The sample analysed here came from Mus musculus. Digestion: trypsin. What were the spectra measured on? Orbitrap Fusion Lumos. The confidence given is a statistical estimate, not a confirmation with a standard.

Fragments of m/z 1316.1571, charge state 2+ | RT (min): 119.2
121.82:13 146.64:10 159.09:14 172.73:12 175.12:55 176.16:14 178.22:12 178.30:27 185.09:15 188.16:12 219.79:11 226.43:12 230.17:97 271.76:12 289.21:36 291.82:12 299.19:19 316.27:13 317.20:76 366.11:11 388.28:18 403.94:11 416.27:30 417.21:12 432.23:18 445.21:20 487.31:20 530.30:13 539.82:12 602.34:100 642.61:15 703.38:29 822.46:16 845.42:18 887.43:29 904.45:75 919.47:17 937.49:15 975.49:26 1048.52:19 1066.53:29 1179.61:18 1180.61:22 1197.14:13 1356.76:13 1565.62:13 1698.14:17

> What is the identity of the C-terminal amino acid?
R = arginine.

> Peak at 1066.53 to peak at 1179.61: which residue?
gap=113.08; residue=leucine or isoleucine (L/I); residue mass=113.08

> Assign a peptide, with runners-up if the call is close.
(+229.16)-SVADTFSELYWQAPPSYLGDR (prob. 99%)

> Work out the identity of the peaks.
- 159.09: imm(W)
- 175.12: y1
- 185.09: internal PS
- 230.17: cleaved tag
- 289.21: a1
- 317.20: b1
- 388.28: a2
- 416.27: b2
- 445.21: internal PPSY
- 487.31: b3
- 602.34: b4
- 703.38: b5
- 887.43: y8-NH3
- 904.45: y8
- 919.47: b7-H2O
- 937.49: b7
- 975.49: y9
- 1048.52: b8-H2O
- 1066.53: b8
- 1179.61: b9
- 1180.61: b9 isotope